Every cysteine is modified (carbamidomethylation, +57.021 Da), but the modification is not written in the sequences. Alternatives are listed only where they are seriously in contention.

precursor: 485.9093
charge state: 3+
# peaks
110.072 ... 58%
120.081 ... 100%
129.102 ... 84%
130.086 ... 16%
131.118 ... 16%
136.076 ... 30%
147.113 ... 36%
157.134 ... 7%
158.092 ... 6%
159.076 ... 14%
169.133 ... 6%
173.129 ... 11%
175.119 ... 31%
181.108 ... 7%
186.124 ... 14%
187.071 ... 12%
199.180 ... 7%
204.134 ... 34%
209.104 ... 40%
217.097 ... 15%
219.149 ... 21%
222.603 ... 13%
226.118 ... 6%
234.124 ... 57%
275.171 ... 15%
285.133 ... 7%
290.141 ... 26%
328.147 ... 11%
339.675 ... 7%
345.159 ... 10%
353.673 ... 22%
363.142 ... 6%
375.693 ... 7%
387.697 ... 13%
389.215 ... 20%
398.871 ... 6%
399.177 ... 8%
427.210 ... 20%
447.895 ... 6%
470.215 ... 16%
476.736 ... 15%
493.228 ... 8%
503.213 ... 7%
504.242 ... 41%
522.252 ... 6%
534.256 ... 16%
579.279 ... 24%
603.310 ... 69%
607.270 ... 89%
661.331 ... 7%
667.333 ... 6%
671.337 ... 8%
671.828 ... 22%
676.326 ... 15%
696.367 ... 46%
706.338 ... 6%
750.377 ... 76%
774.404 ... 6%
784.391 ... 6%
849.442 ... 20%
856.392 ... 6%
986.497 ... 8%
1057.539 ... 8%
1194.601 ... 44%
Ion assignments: y1 +K (147.113); y2 +G (204.134); y3 +A (275.171); y4 +N (389.215); y5 +D (504.242); y6 +V (603.310); y7 +F (750.377); y7 2+ (375.693); y8 +V (849.442); y9 +H (986.497); y10 +A (1057.539); y11 +H (1194.601); y11 3+ (398.871); y12 2+ +F (671.337); y12 3+ (447.895); b3 +NFH (399.177); b4 +A (470.215); b5 +H (607.270); b6 +V (706.338); b6 2+ (353.673); b7 2+ +F (427.210); b8 2+ +V (476.736); b9 2+ +D (534.256); y1-H2O (129.102); y1-NH3 (130.086); y2-H2O (186.124); b6-NH3 2+ (345.159); a2 (234.124); a5 (579.279); internal-HA-CO (181.108); internal-HA (209.104); internal-FH (285.133); internal-FHAH (493.228); imm H (110.072); imm F (120.081)
Ranking: {"NFHAHVFVDNAGK": 0.99}
Mods: none
Molecular formula: C66H94N20O18
Calculated monoisotopic mass: 1454.7055 Da
Precursor mass error: +0.4 ppm
Observed mass: 1454.706 Da

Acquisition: The sample material stems from Arabidopsis thaliana. Sample conditions: strain: Col-0; material: root; treatment: biotin 150 µM, 1 h; extract: streptavidin pull-down of biotinylated proteins. Peptides were generated by digestion with trypsin. The spectra were recorded on Q Exactive HF. Note that fragments of known charge are reported as if singly charged.